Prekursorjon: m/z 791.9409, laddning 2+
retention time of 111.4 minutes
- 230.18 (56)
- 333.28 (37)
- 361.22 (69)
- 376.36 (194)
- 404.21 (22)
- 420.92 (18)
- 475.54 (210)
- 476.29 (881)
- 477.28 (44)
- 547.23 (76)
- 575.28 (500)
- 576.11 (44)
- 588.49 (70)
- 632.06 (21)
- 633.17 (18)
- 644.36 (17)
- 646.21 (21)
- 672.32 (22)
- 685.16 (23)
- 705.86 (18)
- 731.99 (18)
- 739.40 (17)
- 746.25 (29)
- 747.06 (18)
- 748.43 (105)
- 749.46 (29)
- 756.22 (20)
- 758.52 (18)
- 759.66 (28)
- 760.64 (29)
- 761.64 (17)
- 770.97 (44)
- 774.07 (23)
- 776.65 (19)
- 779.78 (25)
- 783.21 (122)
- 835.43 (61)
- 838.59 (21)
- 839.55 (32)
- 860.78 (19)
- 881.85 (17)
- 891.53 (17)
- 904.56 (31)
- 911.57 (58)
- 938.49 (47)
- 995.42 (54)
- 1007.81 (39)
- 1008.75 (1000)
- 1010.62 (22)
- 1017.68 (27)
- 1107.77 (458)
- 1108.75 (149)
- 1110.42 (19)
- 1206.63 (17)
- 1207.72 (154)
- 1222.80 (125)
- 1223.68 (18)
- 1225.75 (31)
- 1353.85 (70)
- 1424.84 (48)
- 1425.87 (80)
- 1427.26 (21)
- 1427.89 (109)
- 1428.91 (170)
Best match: [TMT6plex]-MDVPYC[Carbamidomethyl]IVK[TMT6plex] (prob. 99%)
Modified residues: a TMT 6/10/11-plex tag on the N-terminus, carbamidomethylation on C6 and a TMT 6/10/11-plex tag on K9
Chemical formula: C66[13C]8H121N13[15N]2O18S2
Calculated mass: 1581.8665 Da
Explained intensity: 74%
Backbone bonds with an ion: 8 of 8
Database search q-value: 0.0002
Observed mass: 1581.867 Da
Assigned peaks: a(1) at 333.28; b(1) at 361.22; y(1) at 376.36; y(2) at 475.54; b(2) at 476.29; b(2) 13C at 477.28; a(3) at 547.23; b(3) at 575.28; b(3) 13C at 576.11; y(3) at 588.49; b(4) at 672.32; y(4) at 748.43; y(4) 13C at 749.46; precursor-H2O 2+ at 783.21; b(5) at 835.43; y(5) at 911.57; b(6) at 995.42; y(6) at 1008.75; y(7) at 1107.77; b(8) at 1207.72; y(8) at 1222.80; y(8) 13C at 1223.68

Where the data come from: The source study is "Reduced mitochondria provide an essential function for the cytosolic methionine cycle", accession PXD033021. The sample analysed here came from Paratrimastix pyriformis. Experimental condition: material: cells; tmt channels: differential centrifugation subcellular fractions (LOPIT). Proteolysis was carried out with trypsin. Data were collected with CID fragmentation on Orbitrap Fusion. Fragment masses are of low resolution, good to about 0.5 m/z.